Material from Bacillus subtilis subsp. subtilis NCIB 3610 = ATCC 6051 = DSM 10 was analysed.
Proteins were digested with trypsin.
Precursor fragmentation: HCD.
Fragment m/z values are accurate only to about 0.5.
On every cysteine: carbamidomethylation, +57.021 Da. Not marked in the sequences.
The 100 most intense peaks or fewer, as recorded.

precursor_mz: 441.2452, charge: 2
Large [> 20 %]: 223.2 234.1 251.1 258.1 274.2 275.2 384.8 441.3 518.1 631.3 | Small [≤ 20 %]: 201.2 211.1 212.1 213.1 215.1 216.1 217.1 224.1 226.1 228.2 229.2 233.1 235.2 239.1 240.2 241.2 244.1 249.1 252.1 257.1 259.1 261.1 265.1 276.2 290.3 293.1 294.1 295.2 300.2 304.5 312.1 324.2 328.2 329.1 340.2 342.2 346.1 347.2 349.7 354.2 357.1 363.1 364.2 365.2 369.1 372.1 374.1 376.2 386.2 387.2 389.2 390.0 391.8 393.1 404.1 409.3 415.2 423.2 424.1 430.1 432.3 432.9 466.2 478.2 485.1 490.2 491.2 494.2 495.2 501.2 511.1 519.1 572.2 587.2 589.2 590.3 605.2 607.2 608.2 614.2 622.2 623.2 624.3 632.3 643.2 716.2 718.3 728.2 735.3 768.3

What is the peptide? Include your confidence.
LHLNEQK
Probability correct: 99%

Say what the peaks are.
384.8: y6++ | 251.1: b2 | 631.3: y5 | 223.2: a2 | 258.1: y2-NH3 | 518.1: y4 | 364.2: b3 | 589.2: b5-H2O | 257.1: y2-H2O | 632.3: y5 isotope | 607.2: b5 | 768.3: y6 | 478.2: b4 | 386.2: y3-H2O | 365.2: b3 isotope | 233.1: b2-H2O | 404.1: y3 | 519.1: y4 isotope | 735.3: b6 | 718.3: b6-NH3 | 608.2: b5 isotope

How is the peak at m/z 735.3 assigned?
Identity of m/z 735.3: b6 - the first 6 residues (LHLNEQ), charge 1+.

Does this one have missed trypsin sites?
Missed cleavages: none.